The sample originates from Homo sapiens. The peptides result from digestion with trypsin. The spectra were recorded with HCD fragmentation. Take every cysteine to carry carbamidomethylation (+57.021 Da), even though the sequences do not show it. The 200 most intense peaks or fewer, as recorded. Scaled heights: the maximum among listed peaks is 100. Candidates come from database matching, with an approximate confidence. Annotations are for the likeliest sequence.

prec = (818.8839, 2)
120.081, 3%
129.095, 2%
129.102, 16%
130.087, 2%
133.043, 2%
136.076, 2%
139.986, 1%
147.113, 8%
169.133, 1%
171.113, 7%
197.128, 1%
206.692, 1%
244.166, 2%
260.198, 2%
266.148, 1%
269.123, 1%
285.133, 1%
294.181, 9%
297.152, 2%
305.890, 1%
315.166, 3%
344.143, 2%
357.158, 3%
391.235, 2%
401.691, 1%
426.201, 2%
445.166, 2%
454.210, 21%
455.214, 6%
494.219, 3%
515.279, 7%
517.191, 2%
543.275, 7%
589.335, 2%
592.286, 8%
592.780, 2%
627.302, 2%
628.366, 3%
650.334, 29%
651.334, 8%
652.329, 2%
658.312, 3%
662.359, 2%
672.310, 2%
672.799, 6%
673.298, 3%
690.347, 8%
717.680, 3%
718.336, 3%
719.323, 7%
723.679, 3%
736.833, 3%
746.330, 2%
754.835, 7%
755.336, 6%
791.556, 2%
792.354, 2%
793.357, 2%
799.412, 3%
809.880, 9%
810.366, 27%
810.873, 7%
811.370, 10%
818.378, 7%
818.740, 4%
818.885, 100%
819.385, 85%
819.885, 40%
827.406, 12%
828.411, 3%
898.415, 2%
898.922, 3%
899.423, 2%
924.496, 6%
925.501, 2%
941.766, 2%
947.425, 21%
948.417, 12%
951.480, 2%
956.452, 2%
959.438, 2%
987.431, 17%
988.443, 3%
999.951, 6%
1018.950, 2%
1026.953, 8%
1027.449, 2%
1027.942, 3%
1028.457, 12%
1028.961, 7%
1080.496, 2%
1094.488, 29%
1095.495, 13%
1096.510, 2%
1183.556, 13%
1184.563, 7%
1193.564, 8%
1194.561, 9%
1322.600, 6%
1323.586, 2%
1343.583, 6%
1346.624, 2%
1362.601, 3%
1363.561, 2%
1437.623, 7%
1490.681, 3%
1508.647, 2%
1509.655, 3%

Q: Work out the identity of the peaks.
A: precursor++ (818.885), precursor++ M+1 (819.385), precursor++ M+2 (819.885), y5 (650.334), y8 (1094.488), y6 (810.366), y7 (947.425), y3 (454.210), b8 (987.431), y1-H2O (129.102), b10 (1183.556), y8 M+1 (1095.495), b7 (827.406), y6 M+1 (811.370), y2 (294.181), y9 M+1 (1194.561), precursor-H2O++ (809.880), y1 (147.113), y5 M+1 (651.334), y9 (1193.564), b6 (690.347), b10++ (592.286), y11++ (719.323), b5 (543.275), b10 M+1 (1184.563), y12++ (754.835), y11 (1437.623), a5 (515.279), y10 (1322.600), b11 (1343.583), y3 M+1 (455.214), y12++ M+1 (755.336), internal-CPV (357.158), b3 (315.166), y12 M+1 (1509.655), b7 M+1 (828.411), b8 M+1 (988.443), Imm-F (120.081), a7 (799.412), b12 (1490.681), b8++ (494.219), b12-H2O++ (736.833), a8 (959.438), y12 (1508.647), y1-NH3 (130.087), y12-NH3++ (746.330), b4-H2O (426.201), b11++ (672.310), internal-CPVC (517.191), b3-H2O (297.152), internal-FHC (445.166), Imm-C(cam) (133.043), internal-DEV (344.143), internal-PV (197.128), internal-FH (285.133), internal-PV-CO (169.133)

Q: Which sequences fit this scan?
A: {"KADEVFHCPVCFK": 0.99}

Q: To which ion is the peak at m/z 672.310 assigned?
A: m/z 672.310 is assigned as b11++, that is, the first 11 residues (KADEVFHCPVC), charge 2+.

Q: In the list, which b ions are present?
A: b3, b5, b6, b7, b8, b10, b11 and b12.

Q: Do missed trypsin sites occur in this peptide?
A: Missed after K1; count 1.

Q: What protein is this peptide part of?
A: Ras-responsive element-binding protein 1 (RREB1, Q92766), residues 203 to 215.